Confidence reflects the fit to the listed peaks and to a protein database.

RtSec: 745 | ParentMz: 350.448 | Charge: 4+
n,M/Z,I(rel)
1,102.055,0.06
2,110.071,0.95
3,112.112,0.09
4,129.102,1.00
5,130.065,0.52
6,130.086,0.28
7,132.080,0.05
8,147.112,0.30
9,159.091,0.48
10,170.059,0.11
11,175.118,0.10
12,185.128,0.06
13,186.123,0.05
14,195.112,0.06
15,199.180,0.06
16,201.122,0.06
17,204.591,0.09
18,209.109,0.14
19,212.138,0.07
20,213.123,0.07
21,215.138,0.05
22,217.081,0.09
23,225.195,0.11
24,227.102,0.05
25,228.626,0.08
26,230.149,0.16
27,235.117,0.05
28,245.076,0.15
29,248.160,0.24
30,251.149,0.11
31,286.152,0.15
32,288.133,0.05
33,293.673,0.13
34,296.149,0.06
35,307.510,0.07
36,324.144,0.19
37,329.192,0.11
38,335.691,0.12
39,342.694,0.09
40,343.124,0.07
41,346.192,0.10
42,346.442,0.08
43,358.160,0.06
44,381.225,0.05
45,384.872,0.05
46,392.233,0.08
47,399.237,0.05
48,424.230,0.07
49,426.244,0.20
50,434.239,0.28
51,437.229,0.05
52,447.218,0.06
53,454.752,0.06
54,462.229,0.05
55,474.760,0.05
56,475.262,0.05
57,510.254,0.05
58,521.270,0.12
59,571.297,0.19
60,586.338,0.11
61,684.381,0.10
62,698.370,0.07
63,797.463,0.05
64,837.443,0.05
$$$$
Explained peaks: imm E at 102.06, imm H at 110.07, y1-H2O at 129.10, y1-NH3 at 130.09, y1 at 147.11, imm W at 159.09, y3-NH3 2+ at 209.11, b2-H2O at 212.14, b2-NH3 at 213.12, int(DE-CO) at 217.08, b4-NH3 2+ at 228.63, b2 at 230.15, int(DE) at 245.08, y2 at 248.16, int(LH) at 251.15, y4 2+ at 286.15, int(WT) at 288.13, int(HW-CO) at 296.15, int(HW) at 324.14, y5 2+ at 342.69, precursor-NH3 4+ at 346.19, precursor-NH3 4+ M+1 at 346.44, int(DEL) at 358.16, y6 2+ at 399.24, y10 3+ at 424.23, y3 at 434.24, int(LHW) at 437.23, y7-H2O 2+ at 454.75, b8-NH3 2+ at 474.76, b8-NH3 2+ M+1 at 475.26, y8 2+ at 521.27, y4 at 571.30, y5 at 684.38, b6-NH3 at 698.37, y6 at 797.46
Assignment: KTKDELLHWTK, 0.99
Modified residues: none; Formula: C64H103N17O18; Calculated mass: 1397.7667 Da; Source protein: Titin (Ttn, A2ASS6); Order not shown by the fragments: D4-E5

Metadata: Sample origin: Mus musculus. Experimental condition: genotype: wild type; treatment: anti-MCCA antibody pull-down. Proteolytic enzyme: trypsin. MS instrument: Q Exactive | fragmentation: HCD.